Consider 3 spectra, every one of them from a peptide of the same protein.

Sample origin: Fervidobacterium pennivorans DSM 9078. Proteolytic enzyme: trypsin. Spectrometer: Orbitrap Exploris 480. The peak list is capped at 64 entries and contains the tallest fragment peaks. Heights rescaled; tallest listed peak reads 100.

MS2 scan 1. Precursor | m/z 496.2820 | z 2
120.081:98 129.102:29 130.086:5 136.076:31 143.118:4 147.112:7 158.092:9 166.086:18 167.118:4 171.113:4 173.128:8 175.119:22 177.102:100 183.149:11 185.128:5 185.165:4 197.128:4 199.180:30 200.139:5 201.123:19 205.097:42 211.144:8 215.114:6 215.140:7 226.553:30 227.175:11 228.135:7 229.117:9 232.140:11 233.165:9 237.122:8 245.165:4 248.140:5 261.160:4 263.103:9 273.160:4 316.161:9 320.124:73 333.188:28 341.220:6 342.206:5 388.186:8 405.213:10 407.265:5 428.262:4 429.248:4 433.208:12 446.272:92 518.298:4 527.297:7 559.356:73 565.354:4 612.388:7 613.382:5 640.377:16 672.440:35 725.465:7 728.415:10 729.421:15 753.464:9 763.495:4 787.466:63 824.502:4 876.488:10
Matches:
* GFDLILTGR, probability 99%
Peak assignments: imm F = 120.08 | y1-NH3 = 158.09 | y1 = 175.12 | a2 = 177.10 | internal-LT-H2O = 197.13 | internal-LI-CO = 199.18 | internal-DL-CO = 201.12 | b2 = 205.10 | y2-NH3 = 215.11 | internal-LT = 215.14 | internal-LI = 227.18 | internal-DL = 229.12 | y2 = 232.14 | internal-FD = 263.10 | y3-NH3 = 316.16 | b3 = 320.12 | y3 = 333.19 | a4 = 405.21 | y4-H2O = 428.26 | y4-NH3 = 429.25 | b4 = 433.21 | y4 = 446.27 | y5 = 559.36 | y6 = 672.44 | y7 = 787.47

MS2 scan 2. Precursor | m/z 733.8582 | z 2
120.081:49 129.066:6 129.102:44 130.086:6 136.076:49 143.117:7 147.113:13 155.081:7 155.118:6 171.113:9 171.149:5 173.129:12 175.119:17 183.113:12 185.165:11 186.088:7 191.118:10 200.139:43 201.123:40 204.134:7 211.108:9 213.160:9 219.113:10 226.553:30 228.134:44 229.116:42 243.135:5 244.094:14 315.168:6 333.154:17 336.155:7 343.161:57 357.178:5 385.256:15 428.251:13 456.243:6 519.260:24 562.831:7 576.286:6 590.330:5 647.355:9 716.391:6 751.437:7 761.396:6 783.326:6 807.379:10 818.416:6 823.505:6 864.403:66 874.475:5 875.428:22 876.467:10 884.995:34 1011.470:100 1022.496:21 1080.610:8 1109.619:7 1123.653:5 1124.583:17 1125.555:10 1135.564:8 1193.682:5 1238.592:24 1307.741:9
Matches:
* VENIFGC[+57.0215]FDRPI, probability 99%
Peak assignments: imm F = 120.08 | a2 = 201.12 | b2-H2O = 211.11 | b2 = 229.12 | a3 = 315.17 | b3 = 343.16 | internal-ENI = 357.18 | y3 = 385.26 | a4 = 428.25 | b4 = 456.24 | y5 = 647.36 | y6 = 807.38 | y7 = 864.40 | y8 = 1011.47 | y10 = 1238.59

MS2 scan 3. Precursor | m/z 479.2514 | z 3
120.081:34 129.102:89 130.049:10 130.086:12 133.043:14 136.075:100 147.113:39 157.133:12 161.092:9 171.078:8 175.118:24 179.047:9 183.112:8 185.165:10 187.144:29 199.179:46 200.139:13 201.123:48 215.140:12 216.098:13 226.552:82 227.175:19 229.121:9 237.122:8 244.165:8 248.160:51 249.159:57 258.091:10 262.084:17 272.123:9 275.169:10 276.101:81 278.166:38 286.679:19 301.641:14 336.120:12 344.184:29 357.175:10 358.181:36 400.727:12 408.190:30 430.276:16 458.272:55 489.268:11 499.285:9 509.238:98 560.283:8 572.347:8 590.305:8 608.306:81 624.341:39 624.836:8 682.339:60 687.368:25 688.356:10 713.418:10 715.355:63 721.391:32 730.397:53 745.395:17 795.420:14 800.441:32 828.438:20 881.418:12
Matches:
* STRIPC[+57.0215]LVTC[+57.0215]TK, probability 99%
Peak assignments: y1-H2O = 129.10 | y1-NH3 = 130.09 | imm C(cam) = 133.04 | y1 = 147.11 | a2 = 161.09 | b2-H2O = 171.08 | y2 = 248.16 | b5²⁺ = 278.17 | b6²⁺ = 358.18 | y3 = 408.19 | a4 = 430.28 | b4 = 458.27 | y4 = 509.24 | y5 = 608.31 | b6 = 715.36 | y6 = 721.39 | a7 = 800.44 | b7 = 828.44 | y7 = 881.42

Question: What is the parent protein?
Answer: Electron transfer flavoprotein, beta subunit (Ferpe_1161, H9UCL7).

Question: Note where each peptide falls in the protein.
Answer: GFDLILTGR (111-119), STRIPCLVTCTK (169-180), VENIFGCFDRPI (190-201).

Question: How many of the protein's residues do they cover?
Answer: 33 of 264 residues covered (12%).